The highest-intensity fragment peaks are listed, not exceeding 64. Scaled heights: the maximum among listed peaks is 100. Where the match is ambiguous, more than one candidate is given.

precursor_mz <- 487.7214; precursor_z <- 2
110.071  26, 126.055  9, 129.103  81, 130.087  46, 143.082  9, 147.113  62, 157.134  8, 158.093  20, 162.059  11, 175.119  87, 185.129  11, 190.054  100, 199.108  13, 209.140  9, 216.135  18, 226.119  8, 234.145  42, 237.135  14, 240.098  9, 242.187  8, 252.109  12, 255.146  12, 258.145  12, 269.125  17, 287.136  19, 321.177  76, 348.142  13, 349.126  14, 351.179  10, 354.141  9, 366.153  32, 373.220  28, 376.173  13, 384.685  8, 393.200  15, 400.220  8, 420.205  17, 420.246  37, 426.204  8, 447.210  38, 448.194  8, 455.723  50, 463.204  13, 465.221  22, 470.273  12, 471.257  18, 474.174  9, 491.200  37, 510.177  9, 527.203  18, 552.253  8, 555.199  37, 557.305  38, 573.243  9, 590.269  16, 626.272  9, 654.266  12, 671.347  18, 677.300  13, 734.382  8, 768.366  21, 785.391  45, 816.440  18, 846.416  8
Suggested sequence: [Acetyl]-M[Oxidation]NNHVSSK (confidence 0.99)
Calculated monoisotopic mass: 973.4287 Da | Mass error: -0.5 ppm | Cleavages seen: 7 of 7 | Organism: Homo sapiens | Observed mass: 973.428 Da | Stretches of unproven order: none
Assigned peaks:
110.071  Imm-H
129.103  y1-H2O
130.087  y1-NH3
147.113  y1
162.059  a1
190.054  b1
209.140  internal HV-CO
216.135  y2-H2O
234.145  y2
237.135  internal HV
240.098  b2-CH4SO
252.109  internal NH
321.177  y3
351.179  internal NHV
354.141  b3-CH4SO
366.153  internal NNH
384.685  y7-NH3++
393.200  y7++
420.246  y4
455.723  prec-CH4SO++
465.221  internal NNHV
491.200  b4-CH4SO
527.203  a4
555.199  b4
557.305  y5
590.269  b5-CH4SO
626.272  a5
654.266  b5
671.347  y6
677.300  b6-CH4SO
768.366  y7-NH3
785.391  y7

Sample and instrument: Organism of origin: Homo sapiens. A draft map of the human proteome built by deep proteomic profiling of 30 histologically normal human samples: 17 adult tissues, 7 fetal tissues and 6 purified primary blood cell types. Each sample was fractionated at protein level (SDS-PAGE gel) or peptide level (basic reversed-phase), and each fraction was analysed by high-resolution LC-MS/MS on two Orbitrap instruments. Proteolysis was carried out with trypsin. The peptide ions were fragmented by HCD.